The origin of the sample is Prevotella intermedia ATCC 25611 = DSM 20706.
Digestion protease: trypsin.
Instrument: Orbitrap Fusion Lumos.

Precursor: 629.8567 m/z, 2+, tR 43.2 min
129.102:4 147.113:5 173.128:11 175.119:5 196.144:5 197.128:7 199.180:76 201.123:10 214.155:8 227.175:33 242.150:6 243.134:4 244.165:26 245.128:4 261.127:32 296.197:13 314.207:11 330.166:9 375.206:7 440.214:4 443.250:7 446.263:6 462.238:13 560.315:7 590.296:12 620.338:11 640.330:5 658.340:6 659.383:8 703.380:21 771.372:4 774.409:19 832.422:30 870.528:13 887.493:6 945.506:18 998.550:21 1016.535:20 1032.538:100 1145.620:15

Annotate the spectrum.
147.113,y1 +K
244.165,y2 +P
375.206,y3 +M
462.238,y4 +S
590.296,y5 +Q
703.380,y6 +I
832.422,y7 +E
945.506,y8 +L
1032.538,y9 +S
1145.620,y10 +L
227.175,b2 +IL
314.207,b3 +S
129.102,y1-H2O
296.197,b3-H2O
199.180,a2
173.128,internal-LS-CO
201.123,internal-LS
214.155,internal-IQ-CO
242.150,internal-IQ
243.134,internal-LE
330.166,internal-SLE
443.250,internal-LSLE

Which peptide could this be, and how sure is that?
ILSLEIQSMPK - very high, 99%

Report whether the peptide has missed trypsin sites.
None.

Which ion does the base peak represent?
m/z 1032.538, ion y9, the last 9 residues (SLEIQSMPK), charge 1+.